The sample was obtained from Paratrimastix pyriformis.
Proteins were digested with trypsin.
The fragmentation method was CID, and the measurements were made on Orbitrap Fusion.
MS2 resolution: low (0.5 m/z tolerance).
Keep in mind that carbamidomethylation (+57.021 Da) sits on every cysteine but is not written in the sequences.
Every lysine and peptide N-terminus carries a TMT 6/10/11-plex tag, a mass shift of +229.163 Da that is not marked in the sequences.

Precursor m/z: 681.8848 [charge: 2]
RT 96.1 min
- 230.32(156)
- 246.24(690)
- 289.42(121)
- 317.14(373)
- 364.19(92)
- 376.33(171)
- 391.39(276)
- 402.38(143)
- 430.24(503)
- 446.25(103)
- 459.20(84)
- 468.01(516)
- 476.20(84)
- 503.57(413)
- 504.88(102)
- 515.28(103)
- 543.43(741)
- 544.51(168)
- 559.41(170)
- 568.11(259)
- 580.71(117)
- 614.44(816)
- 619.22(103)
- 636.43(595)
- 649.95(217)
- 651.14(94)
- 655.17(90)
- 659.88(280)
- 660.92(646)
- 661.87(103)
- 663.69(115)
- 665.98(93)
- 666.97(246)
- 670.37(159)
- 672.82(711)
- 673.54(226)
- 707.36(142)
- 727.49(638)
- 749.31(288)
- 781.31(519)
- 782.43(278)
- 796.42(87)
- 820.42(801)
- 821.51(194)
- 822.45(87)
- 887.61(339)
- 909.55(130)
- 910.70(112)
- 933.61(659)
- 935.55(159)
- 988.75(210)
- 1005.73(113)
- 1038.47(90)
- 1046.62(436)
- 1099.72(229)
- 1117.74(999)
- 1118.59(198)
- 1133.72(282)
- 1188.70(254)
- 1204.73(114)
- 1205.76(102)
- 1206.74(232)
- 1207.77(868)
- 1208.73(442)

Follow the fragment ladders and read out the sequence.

From precursor m/z 681.8848 and charge 2+, the neutral mass comes to 1361.755 Da.

The y-ion series, read from the C-terminus, with a start of 19.018 (water plus a proton):
y2 246.24: +227.22 = tentatively A + R, or L/I + N, or Q + V, order unknown
y4 476.20: +229.96 = tentatively D + D, or E + T, or M + V, order unknown
y5 636.43: +160.23 = C(+57.02)
y6 749.31: +112.88 = L/I
y7 820.42: +71.11 = A
y8 933.61: +113.19 = L/I
y9 1046.62: +113.01 = L/I
Gap from the last y ion to MH+: 316.14 = S with the terminal +229.16

b series | from N-terminus | start H+ (1.007):
b1 317.14: +316.13 = S with the terminal +229.16
b2 430.24: +113.10 = L/I
b3 543.43: +113.19 = L/I
b4 614.44: +71.01 = A
b5 727.49: +113.05 = L/I
b6 887.61: +160.12 = C(+57.02)
b7 988.75: +101.14 = T
b8 1117.74: +128.99 = E
b9 1188.70: +70.96 = A
Beyond the last b ion, up to the whole peptide (MH+, less water): 156.05 = R

The peptide that matches is SLLALCTEAR, with a calculated mass of 1361.754 Da. The masses do not tell L from I, so that choice is not read from the ladders.

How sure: very high
Marked peaks: b8 (1117.74); b4 (614.44); y7 (820.42); b3 (543.43); precursor-H2O++ (672.82); y2 (246.24); y8 (933.61); b5 (727.49); y5 (636.43); b2 (430.24); y9 (1046.62); b1 (317.14); b6 (887.61); y6 (749.31); b9 (1188.70); b8-H2O (1099.72); b7 (988.75); b8 iso1 (1118.59); y7 iso1 (821.51); b3 iso1 (544.51); a2 (402.38); a1 (289.42); y5-NH3 (619.22); y4-NH3 (459.20); y4 (476.20)